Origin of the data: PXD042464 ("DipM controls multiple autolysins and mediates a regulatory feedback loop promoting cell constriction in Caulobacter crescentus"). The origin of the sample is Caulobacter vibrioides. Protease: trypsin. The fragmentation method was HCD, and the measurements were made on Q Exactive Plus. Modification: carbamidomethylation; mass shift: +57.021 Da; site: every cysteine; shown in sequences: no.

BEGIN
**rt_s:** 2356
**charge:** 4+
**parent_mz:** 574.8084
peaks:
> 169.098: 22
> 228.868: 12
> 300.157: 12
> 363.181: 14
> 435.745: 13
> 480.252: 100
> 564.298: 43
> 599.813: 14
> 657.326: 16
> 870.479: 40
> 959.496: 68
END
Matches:
* KGHYSLLAIDAPAPAVKEMER: 90%
Modifications: none; Elemental formula: C102H166N28O30S; Share of listed intensity explained: 93%; Bond coverage: 5 of 20; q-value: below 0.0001; Protein match: Small ribosomal subunit protein bS6 (rpsF, B8GVN6); Observed mass: 2295.204 Da; Stretches of unproven order: K1-A8, P12-A13, P14-R21
Identified fragments:
mz,ion
169.098,b2-NH3
300.157,internal AID
435.745,b8^2
480.252,y8^2
564.298,y10^2
599.813,y11^2
657.326,y12^2
870.479,b8
959.496,y8